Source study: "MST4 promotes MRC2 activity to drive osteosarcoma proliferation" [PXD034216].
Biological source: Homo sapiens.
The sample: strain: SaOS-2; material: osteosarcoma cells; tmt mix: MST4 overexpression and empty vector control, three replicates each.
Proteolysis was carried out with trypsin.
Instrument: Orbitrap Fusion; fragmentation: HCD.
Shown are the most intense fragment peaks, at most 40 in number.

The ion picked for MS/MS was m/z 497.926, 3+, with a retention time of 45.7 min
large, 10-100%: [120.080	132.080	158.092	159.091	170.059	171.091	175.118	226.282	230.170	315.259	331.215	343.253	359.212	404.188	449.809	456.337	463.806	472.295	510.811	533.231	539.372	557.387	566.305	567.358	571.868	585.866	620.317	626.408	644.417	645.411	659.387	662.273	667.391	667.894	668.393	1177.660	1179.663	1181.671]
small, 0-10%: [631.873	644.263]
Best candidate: (tmt)-ILTSWEENDR
Est. probability: 99%
Chemical formula: C62[13C]4H103N16[15N]O22
Matched intensity: 49%
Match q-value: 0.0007
Order taken from the database: N8-D9
Labelled peaks: 159.091 = Imm-W; 175.118 = y1; 230.170 = whole tag; 343.253 = b1; 456.337 = b2; 662.273 = y5; 533.231 = y4; 557.387 = b3; 644.417 = b4; 626.408 = b4-H2O; 315.259 = a1; 539.372 = b3-H2O; 158.092 = y1-NH3; 404.188 = y3; 644.263 = y5-H2O